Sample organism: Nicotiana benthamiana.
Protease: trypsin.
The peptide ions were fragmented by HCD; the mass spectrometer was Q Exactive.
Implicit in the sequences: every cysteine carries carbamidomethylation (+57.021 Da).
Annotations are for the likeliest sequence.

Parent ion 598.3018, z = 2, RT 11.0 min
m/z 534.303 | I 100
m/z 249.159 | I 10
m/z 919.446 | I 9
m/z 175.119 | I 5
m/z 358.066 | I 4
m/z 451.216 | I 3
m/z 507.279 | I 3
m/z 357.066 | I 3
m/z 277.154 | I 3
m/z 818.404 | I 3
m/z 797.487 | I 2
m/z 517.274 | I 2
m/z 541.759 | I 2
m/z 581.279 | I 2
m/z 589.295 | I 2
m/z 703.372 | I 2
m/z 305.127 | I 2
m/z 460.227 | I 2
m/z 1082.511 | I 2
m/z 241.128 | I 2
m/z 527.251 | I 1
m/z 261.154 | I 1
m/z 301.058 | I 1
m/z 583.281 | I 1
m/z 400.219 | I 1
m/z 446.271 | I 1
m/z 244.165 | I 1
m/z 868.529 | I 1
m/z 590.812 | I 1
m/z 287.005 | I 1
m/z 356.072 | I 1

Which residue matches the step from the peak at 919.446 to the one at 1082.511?
The separation is 163.065, consistent with tyrosine (Y) at residue mass 163.063.

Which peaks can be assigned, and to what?
y2 (261.15), y4 (446.27), y6 (703.37), y7 (818.40), y8 (919.45), y8^2 (460.23), y9 (1082.51), y9^2 (541.76), b2 (277.15), a2 (249.16), prec-18^2 (589.30)

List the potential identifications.
LYTDEQGKNK
How sure: 99%
Lower-ranked matches: none found

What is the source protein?
Transcription initiation factor TFIID subunit 15b (LOC104237606, A0A1U7XGT1, Nicotiana sylvestris), residues 366 to 375; number of other genes with the same peptide: 2.

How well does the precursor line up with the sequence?
The expected m/z is 598.3013, making the error +0.8 ppm.

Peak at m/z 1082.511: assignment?
The peak at m/z 1082.511 is assigned to y9, which represents the last 9 residues (YTDEQGKNK), charge 1+.

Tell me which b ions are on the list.
b2.